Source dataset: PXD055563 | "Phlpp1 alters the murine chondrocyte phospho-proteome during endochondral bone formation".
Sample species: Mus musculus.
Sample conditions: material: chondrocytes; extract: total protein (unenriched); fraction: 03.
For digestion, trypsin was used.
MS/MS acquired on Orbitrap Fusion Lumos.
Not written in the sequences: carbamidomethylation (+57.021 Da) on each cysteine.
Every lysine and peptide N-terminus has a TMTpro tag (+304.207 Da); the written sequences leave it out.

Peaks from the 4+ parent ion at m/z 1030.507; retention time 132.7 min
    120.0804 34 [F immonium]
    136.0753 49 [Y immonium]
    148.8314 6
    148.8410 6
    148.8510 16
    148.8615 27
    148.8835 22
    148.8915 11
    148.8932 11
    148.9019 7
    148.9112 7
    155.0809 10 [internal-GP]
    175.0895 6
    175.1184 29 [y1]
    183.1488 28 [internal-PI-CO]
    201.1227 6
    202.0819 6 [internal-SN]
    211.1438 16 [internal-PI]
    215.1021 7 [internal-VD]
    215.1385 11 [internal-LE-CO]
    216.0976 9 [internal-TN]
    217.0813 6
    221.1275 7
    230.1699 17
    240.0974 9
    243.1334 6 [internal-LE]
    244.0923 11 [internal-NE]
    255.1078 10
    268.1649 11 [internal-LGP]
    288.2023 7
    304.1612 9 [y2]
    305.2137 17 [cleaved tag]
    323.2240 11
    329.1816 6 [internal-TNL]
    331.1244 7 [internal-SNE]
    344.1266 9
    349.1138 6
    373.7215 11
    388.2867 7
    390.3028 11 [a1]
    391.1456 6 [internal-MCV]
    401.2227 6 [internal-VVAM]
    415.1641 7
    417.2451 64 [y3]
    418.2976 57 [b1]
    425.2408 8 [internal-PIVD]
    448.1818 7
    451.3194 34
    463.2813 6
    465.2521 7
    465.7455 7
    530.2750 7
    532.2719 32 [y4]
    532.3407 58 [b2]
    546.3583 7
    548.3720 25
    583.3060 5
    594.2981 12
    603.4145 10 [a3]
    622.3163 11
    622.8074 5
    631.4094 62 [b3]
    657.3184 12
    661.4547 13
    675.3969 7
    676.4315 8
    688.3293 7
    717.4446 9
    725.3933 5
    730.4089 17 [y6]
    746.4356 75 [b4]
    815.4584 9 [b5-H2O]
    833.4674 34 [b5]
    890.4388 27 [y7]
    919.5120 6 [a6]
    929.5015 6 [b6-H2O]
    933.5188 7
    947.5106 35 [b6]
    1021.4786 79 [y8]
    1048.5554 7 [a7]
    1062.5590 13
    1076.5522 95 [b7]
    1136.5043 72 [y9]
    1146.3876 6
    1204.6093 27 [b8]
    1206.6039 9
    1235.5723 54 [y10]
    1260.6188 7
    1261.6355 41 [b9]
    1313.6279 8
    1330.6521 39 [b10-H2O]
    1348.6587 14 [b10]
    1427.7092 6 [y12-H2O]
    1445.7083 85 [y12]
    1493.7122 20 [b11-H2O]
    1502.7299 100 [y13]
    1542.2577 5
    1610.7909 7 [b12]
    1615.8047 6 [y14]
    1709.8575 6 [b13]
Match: LNVDSNEQGSYVVAMETFTNLGPIVDMCVVDLER
Chance of being right: 0.99
Modifications: only the fixed ones
Molecular formula: C171[13C]7H285N43[15N]2O60S3
Intensity explained: 75%
Bonds covered: 24 of 33
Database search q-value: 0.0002
Species: Mus musculus